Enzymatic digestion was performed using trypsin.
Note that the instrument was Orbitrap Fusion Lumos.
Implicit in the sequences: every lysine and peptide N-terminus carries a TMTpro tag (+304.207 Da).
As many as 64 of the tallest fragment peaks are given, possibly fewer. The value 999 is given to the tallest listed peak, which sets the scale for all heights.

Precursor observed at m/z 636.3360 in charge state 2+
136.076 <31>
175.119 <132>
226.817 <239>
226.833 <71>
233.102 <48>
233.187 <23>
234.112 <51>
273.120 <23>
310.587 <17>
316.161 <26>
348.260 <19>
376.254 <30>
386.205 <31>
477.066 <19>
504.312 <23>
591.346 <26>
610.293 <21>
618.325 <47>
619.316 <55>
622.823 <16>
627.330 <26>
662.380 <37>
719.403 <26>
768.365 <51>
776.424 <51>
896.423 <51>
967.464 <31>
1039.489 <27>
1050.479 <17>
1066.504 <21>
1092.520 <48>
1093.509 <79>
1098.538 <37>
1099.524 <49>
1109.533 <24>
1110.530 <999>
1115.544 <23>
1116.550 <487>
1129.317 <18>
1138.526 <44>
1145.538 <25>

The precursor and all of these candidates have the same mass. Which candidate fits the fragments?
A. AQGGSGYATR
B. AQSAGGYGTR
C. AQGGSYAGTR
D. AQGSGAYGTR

Final answer: B, AQSAGGYGTR. b and y ions matched to peaks: 5 for A, 10 for B, 5 for C and 6 for D.

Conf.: 99%
Peak annotations: 175.12 is y1, 896.42 is y9, 768.37 is y8, 776.42 is b6, 662.38 is b4, 136.08 is Imm-Y, 376.25 is b1, 316.16 is y3-NH3, 591.35 is b3, 627.33 is p-H2O(2+), 719.40 is b5, 504.31 is b2, 610.29 is y6, 348.26 is a1